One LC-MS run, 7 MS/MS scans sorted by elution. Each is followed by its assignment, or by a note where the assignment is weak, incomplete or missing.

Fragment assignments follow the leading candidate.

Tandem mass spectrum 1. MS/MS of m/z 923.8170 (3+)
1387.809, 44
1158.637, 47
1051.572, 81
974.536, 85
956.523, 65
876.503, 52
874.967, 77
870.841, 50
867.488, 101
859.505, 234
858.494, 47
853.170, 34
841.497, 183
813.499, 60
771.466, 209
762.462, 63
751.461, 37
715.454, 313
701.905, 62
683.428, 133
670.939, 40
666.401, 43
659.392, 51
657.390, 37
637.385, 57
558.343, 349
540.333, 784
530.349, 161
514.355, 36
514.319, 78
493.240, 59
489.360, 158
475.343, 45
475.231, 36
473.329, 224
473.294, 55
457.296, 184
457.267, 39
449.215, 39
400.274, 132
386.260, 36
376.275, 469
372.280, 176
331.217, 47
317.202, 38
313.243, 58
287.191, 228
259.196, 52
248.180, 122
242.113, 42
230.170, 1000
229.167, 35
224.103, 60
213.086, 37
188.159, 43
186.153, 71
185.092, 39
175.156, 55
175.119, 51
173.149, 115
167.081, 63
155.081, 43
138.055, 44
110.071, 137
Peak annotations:
m/z 376.275: y1+
m/z 489.360: y2+
m/z 715.454: y4+
m/z 859.505: y6+
m/z 974.536: y7+
m/z 666.401: y8++
m/z 771.466: y10++
m/z 287.191: b1+
m/z 400.274: b2+
m/z 457.296: b3+
m/z 558.343: b4+
m/z 841.497: y6-H2O+
m/z 956.523: y7-H2O+
m/z 657.390: y8-H2O++
m/z 762.462: y10-H2O++
m/z 540.333: b4-H2O+
m/z 637.385: b5-H2O+
m/z 259.196: a1+
m/z 372.280: a2+
m/z 530.349: a4+
m/z 167.081: int SP-H2O
m/z 185.092: int SP
m/z 224.103: int GSP-H2O
m/z 242.113: int GSP
m/z 473.294: int K[TMT6plex]N[Deamidated]
m/z 683.428: int PIK[TMT6plex]N[Deamidated]
m/z 230.170: cleaved tag
Matches:
* [TMT6plex]-GIGTPPNT[Phospho]T[Phospho]PIK[TMT6plex]N[Deamidated]GSPEIK[TMT6plex]: good, 90%
Modifications: a TMT 6/10/11-plex tag on the N-terminus, phosphorylation on T8, phosphorylation on T9, a TMT 6/10/11-plex tag on K12, deamidation on N13 and a TMT 6/10/11-plex tag on K19
Formula: C108[13C]12H202N25[15N]3O41P2
Residues whose order the peaks leave open: P5-T9, P10-I11, G14-S15, P16-E17

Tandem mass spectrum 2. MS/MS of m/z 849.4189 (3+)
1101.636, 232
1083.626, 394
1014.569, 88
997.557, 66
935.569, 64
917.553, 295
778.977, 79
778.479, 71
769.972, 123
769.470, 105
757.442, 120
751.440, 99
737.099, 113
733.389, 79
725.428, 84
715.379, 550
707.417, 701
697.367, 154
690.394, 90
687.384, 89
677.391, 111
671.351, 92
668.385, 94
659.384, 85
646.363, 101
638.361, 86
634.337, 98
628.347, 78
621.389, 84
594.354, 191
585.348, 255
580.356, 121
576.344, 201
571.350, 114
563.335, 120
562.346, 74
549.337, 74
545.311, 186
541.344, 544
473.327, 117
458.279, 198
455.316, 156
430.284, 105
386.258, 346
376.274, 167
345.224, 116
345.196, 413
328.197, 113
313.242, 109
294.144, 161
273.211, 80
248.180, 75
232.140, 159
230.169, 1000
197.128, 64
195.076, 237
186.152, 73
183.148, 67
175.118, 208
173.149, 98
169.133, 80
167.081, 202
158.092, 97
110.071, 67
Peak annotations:
m/z 175.118: y1+
m/z 232.140: y2+
m/z 345.224: y3+
m/z 541.344: y5+
m/z 345.196: b1+
m/z 458.279: b2+
m/z 545.311: b3+
m/z 646.363: b4+
m/z 634.337: b7++
m/z 158.092: y1-NH3+
m/z 328.197: y3-NH3+
m/z 707.417: y7-H3PO4+
m/z 917.553: y9-H3PO4+
m/z 628.347: b4-H2O+
m/z 715.379: b5-H3PO4+
m/z 585.348: b7-H3PO4++
m/z 430.284: a2+
m/z 230.169: cleaved tag
Matches:
* [TMT6plex]-DLSTS[Phospho]PK[TMT6plex]PS[Phospho]PIPS[Phospho]PVLGR: good, 95%
Modifications: a TMT 6/10/11-plex tag on the N-terminus, phosphorylation on S5, a TMT 6/10/11-plex tag on K7, phosphorylation on S9 and phosphorylation on S13
Formula: C98[13C]8H181N24[15N]2O39P3
Residues whose order the peaks leave open: S5-K7, P8-S13, P14-V15

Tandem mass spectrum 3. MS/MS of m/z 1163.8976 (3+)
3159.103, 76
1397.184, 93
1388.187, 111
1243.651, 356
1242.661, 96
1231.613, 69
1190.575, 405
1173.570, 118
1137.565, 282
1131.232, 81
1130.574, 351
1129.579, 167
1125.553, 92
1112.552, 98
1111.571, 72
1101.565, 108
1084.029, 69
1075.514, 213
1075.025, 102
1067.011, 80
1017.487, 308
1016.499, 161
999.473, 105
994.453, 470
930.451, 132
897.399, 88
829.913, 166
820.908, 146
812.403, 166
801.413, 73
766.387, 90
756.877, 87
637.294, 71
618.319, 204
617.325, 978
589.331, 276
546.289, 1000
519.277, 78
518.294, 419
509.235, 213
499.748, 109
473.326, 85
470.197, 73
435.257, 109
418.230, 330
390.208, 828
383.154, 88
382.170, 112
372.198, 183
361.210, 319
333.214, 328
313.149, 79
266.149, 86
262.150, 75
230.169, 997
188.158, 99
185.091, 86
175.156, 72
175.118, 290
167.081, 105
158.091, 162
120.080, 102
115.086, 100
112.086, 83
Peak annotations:
m/z 175.118: y1+
m/z 262.150: y2+
m/z 390.208: y3+
m/z 897.399: y8+
m/z 994.453: y9+
m/z 1190.575: y11+
m/z 361.210: b1+
m/z 418.230: b2+
m/z 546.289: b3+
m/z 617.325: b4+
m/z 801.413: b6+
m/z 1016.499: b8+
m/z 1129.579: b9+
m/z 1242.661: b10+
m/z 158.091: y1-NH3+
m/z 372.198: y3-H2O+
m/z 1075.514: y10-H2O+
m/z 756.877: y14-H3PO4++
m/z 820.908: y15-H3PO4++
m/z 1075.025: y20-H3PO4++
m/z 1231.613: y23-H3PO4++
m/z 999.473: b8-NH3+
m/z 1111.571: b9-H2O+
m/z 1112.552: b9-NH3+
m/z 333.214: a1+
m/z 518.294: a3+
m/z 589.331: a4+
m/z 167.081: int PS-H2O
m/z 185.091: int PS
m/z 266.149: int PPA
m/z 313.149: int PSQ
m/z 509.235: int PPAQD
m/z 637.294: int PPAQDQ
m/z 112.086: immonium R-NH3
m/z 120.080: immonium F
m/z 230.169: cleaved tag
m/z 1130.574: b9+ isotope
Matches:
* [TMT6plex]-MGQAPSQSLLPPAQDQPRS[Phospho]PVPSAFSDQSR as its M+1 isotope: firm, 99%
Modifications: a TMT 6/10/11-plex tag on the N-terminus and phosphorylation on S19
Formula: C143[13C]4H236N42[15N]O51PS
Residues whose order the peaks leave open: P5-S6, Q7-S8, P11-S19, P20-V21, S23-D27

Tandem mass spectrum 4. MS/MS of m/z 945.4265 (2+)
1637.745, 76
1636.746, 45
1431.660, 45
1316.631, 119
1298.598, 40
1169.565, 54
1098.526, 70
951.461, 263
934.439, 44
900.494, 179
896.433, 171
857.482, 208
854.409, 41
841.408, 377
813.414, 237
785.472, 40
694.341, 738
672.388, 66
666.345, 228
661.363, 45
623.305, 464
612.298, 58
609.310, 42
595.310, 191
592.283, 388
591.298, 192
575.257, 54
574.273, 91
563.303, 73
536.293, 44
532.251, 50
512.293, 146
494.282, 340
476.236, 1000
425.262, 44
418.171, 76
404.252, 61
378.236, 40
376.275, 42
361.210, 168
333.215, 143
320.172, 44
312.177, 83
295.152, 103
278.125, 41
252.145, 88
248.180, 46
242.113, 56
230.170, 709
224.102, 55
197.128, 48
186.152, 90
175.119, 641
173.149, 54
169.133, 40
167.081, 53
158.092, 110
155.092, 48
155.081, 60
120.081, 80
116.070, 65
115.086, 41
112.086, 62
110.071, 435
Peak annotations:
m/z 175.119: y1+
m/z 312.177: y2+
m/z 425.262: y3+
m/z 512.293: y4+
m/z 361.210: b1+
m/z 476.236: b2+
m/z 623.305: b3+
m/z 694.341: b4+
m/z 841.408: b5+
m/z 158.092: y1-NH3+
m/z 295.152: y2-NH3+
m/z 494.282: y4-H2O+
m/z 609.310: y5-H2O+
m/z 854.409: y8-H3PO4+
m/z 951.461: y9-H3PO4+
m/z 1098.526: y10-H3PO4+
m/z 1169.565: y11-H3PO4+
m/z 1316.631: y12-H3PO4+
m/z 1431.660: y13-H3PO4+
m/z 333.215: a1+
m/z 595.310: a3+
m/z 666.345: a4+
m/z 813.414: a5+
m/z 896.433: precursor-H3PO4++
m/z 155.081: int PG
m/z 224.102: int PGS-H2O
m/z 242.113: int PGS
m/z 110.071: immonium H
m/z 112.086: immonium R-NH3
m/z 120.081: immonium F
m/z 230.170: cleaved tag
Matches:
* [TMT6plex]-MDFAFPGST[Phospho]N[Deamidated]SLHR: good, 90%
Modifications: a TMT 6/10/11-plex tag on the N-terminus, phosphorylation on T9 and deamidation on N10
Formula: C77[13C]4H122N20[15N]O27PS
Residues whose order the peaks leave open: P6-N10

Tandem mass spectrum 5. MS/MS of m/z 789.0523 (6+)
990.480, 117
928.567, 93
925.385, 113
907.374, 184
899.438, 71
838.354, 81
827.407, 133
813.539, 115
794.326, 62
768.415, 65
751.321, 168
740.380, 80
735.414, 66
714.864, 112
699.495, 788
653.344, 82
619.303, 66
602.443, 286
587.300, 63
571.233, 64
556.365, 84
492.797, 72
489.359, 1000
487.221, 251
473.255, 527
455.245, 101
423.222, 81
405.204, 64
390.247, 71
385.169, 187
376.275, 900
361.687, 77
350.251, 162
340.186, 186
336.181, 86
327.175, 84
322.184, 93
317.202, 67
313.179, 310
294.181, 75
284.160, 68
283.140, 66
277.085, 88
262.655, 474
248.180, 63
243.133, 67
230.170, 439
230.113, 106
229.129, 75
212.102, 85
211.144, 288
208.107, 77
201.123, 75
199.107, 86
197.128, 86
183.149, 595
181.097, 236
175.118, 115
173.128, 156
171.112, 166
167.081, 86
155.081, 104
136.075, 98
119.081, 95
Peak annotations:
m/z 376.275: y1+
m/z 489.359: y2+
m/z 602.443: y3+
m/z 699.495: y4+
m/z 350.251: y4++
m/z 813.539: y5+
m/z 928.567: y6+
m/z 317.202: b1+
m/z 571.233: b3+
m/z 473.255: b3-H3PO4+
m/z 751.321: b5-H2O+
m/z 838.354: b6-H3PO4+
m/z 925.385: b7-H3PO4+
m/z 212.102: int GPG
m/z 283.140: int PGQ
m/z 340.186: int PIE
m/z 487.221: int PIEM[Oxidation]
m/z 230.170: cleaved tag
Matches:
* [TMT6plex]-SSS[Phospho]PTS[Phospho]SLTQPIEM[Oxidation]PTLSSSPTEERPTVGPGQQDNPLLK[TMT6plex] as its M+1 isotope: speculative, 20%
* [TMT6plex]-SSS[Phospho]PTSS[Phospho]LTQPIEM[Oxidation]PTLSSSPTEERPTVGPGQQDNPLLK[TMT6plex] as its M+1 isotope: speculative, 15%
* [TMT6plex]-SSS[Phospho]PTSSLTQPIEM[Oxidation]PTLSSS[Phospho]PTEERPTVGPGQQDNPLLK[TMT6plex] as its M+1 isotope: speculative, 10%
* [TMT6plex]-SSS[Phospho]PTSSLT[Phospho]QPIEM[Oxidation]PTLSSSPTEERPTVGPGQQDNPLLK[TMT6plex] as its M+1 isotope: speculative, 5%

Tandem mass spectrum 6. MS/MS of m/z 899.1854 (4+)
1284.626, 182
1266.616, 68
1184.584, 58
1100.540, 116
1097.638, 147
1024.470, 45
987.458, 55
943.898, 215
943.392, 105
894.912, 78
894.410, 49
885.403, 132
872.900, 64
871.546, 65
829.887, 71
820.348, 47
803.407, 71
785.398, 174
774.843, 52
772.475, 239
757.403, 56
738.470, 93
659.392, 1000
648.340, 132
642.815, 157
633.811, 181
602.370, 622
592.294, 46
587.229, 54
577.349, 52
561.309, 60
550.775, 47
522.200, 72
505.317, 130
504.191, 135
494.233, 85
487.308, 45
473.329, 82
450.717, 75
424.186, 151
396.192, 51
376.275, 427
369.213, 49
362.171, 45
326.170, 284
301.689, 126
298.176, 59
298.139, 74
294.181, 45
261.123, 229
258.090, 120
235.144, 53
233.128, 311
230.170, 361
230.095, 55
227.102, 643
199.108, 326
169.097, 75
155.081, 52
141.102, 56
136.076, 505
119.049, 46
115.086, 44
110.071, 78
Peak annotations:
m/z 376.275: y1+
m/z 505.317: y2+
m/z 602.370: y3+
m/z 301.689: y3++
m/z 659.392: y4+
m/z 772.475: y5+
m/z 871.546: y6+
m/z 1097.638: y8+
m/z 561.309: b3+
m/z 648.340: b4+
m/z 785.398: b5+
m/z 450.717: b6++
m/z 820.348: b12++
m/z 487.308: y2-H2O+
m/z 592.294: b9-H3PO4++
m/z 1284.626: b10-H3PO4+
m/z 642.815: b10-H3PO4++
m/z 943.392: b14-H2O++
m/z 757.403: a5+
m/z 141.102: int AP-CO
m/z 155.081: int GP
m/z 169.097: int AP
m/z 199.108: int TP
m/z 227.102: int PE
m/z 230.095: int PC[Carbamidomethyl]-CO
m/z 233.128: int PY-CO
m/z 258.090: int PC[Carbamidomethyl]
m/z 261.123: int PY
m/z 298.139: int APE
m/z 326.170: int PEV
m/z 362.171: int YTP
m/z 424.186: int PYY
m/z 522.200: int TPC[Carbamidomethyl]Y
m/z 110.071: immonium H
m/z 136.076: immonium Y
m/z 230.170: cleaved tag
m/z 943.898: b14-H2O++ isotope
Matches:
* [TMT6plex]-ETTSHN[Deamidated]S[Phospho]LTTPC[Carbamidomethyl]YTPYYVAPEVLGPEK[TMT6plex]: good, 90%
Modifications: a TMT 6/10/11-plex tag on the N-terminus, deamidation on N6, phosphorylation on S7, carbamidomethylation on C12 and a TMT 6/10/11-plex tag on K27
Formula: C152[13C]8H244N33[15N]2O54PS
Residues whose order the peaks leave open: E1-T3, S7-C12, Y13-A19, P20-E21

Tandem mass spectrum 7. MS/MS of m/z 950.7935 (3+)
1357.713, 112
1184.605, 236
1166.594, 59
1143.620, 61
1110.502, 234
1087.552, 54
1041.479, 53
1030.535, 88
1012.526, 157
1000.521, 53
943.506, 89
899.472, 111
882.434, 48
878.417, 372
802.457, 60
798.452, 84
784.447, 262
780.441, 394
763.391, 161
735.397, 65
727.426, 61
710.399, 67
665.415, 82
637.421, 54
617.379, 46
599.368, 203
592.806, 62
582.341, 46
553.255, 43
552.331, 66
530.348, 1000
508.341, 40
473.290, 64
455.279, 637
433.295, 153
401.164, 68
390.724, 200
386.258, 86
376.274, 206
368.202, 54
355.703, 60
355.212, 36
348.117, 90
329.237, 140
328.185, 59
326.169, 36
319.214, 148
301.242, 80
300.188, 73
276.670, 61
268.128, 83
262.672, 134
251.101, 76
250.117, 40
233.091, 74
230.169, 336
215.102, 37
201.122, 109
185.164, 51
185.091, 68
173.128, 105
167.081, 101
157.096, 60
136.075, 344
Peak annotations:
m/z 376.274: y1+
m/z 433.295: y2+
m/z 530.348: y3+
m/z 617.379: y4+
m/z 802.457: y6+
m/z 329.237: b1+
m/z 386.258: b2+
m/z 553.255: b3+
m/z 763.391: b5+
m/z 878.417: b6+
m/z 1041.479: b7+
m/z 599.368: y4-H2O+
m/z 300.188: y4-H2O++
m/z 727.426: y5-H2O+
m/z 784.447: y6-H2O+
m/z 899.472: y7-H2O+
m/z 1000.521: y8-H2O+
m/z 1087.552: y9-H3PO4+
m/z 1184.605: y10-H3PO4+
m/z 592.806: y10-H3PO4++
m/z 455.279: b3-H3PO4+
m/z 552.331: b4-H3PO4+
m/z 665.415: b5-H3PO4+
m/z 780.441: b6-H3PO4+
m/z 943.506: b7-H3PO4+
m/z 1030.535: b8-H3PO4+
m/z 1110.502: b8-H2O+
m/z 1143.620: b9-H3PO4+
m/z 1357.713: b11-H3PO4+
m/z 301.242: a1+
m/z 735.397: a5+
m/z 157.096: int SP-CO
m/z 167.081: int SP-H2O
m/z 173.128: int SL-CO
m/z 185.091: int SP
m/z 201.122: int SL
m/z 215.102: int VD
m/z 233.091: int YS-H2O
m/z 251.101: int YS
m/z 326.169: int PLD
m/z 328.185: int LVD
m/z 136.075: immonium Y
m/z 230.169: cleaved tag
Matches:
* [TMT6plex]-VGS[Phospho]PLDYSLVDLPS[Phospho]TN[Deamidated]GQSPGK[TMT6plex]: good, 90%
Modifications: a TMT 6/10/11-plex tag on the N-terminus, phosphorylation on S3, phosphorylation on S14, deamidation on N16 and a TMT 6/10/11-plex tag on K22
Formula: C113[13C]8H196N26[15N]2O46P2
Residues whose order the peaks leave open: P4-L5, S8-N16, G17-Q18

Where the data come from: Organism(s): Homo sapiens. Sample conditions: material: biliary tract cancer cells; strain: KKU-100; time: 15 min; extract: Fe(III)-IMAC phosphopeptide enrichment. Peptides were produced with trypsin as the protease. Spectra were acquired on Q Exactive.